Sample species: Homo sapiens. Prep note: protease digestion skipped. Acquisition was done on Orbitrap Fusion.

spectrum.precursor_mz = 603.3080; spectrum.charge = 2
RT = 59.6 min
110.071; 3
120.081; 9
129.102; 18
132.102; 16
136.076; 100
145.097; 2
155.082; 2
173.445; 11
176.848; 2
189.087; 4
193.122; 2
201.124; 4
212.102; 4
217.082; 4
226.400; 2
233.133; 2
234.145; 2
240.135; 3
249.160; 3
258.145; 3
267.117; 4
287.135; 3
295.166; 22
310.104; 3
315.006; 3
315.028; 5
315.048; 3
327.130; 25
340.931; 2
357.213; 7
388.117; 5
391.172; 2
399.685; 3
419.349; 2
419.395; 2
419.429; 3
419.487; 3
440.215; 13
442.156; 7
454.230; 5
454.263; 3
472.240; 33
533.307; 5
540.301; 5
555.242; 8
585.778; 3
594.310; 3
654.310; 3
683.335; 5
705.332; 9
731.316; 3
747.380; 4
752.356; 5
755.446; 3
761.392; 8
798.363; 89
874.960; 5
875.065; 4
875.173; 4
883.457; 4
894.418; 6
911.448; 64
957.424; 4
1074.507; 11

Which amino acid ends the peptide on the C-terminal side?
L/I, that is, leucine or isoleucine.

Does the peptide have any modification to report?
No.

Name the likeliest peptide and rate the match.
KEVDPNDLYI 0.99

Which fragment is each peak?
[(132.10, "y1"), (295.17, "y2"), (258.15, "b2"), (357.21, "b3"), (472.24, "b4"), (683.34, "b6"), (798.36, "b7"), (399.69, "b7 2+"), (911.45, "b8"), (1074.51, "b9"), (240.14, "b2-H2O"), (454.23, "b4-H2O"), (391.17, "b7-NH3 2+"), (894.42, "b8-NH3"), (883.46, "a8"), (212.10, "int. PN"), (327.13, "int. DPN"), (440.22, "int. PNDL"), (442.16, "int. DPND"), (136.08, "Imm-Y")]

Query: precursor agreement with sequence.
The calculated m/z equals 603.3061; accordingly, the error equals +3.2 ppm.